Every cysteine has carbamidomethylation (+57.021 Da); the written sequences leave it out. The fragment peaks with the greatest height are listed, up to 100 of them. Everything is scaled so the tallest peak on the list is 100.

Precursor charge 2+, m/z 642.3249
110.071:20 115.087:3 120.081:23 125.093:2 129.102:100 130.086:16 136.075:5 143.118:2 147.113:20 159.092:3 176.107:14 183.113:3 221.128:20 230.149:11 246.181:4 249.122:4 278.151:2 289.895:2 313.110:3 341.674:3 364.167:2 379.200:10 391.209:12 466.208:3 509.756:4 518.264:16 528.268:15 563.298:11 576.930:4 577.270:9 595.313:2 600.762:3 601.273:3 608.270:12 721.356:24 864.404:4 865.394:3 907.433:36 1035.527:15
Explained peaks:
m/z 147.113: y1+
m/z 278.151: y2+
m/z 379.200: y3+
m/z 608.270: y5+
m/z 721.356: y6+
m/z 907.433: y7+
m/z 1035.527: y8+
m/z 518.264: y8++
m/z 249.122: b2+
m/z 563.298: b4+
m/z 129.102: y1-H2O+
m/z 130.086: y1-NH3+
m/z 509.756: y8-NH3++
m/z 221.128: a2+
m/z 230.149: int TK
m/z 120.081: F immonium
m/z 159.092: W immonium
Plausible peptides:
1. FTKWINDTMK [99%]
Mods: none | Elemental formula: C59H90N14O16S | Calculated mass: 1282.6380 Da | Mass error: -2.1 ppm | Explained intensity: 73% | Cleavages seen: 7 of 9 | Source protein: Kallikrein-7 (KLK7, P49862) | Residues: 241-250 | Stretches of unproven order: F1-T2, N6-D7

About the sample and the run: Organism(s): Homo sapiens. The proteins had been digested by trypsin. How were the ions fragmented? By HCD.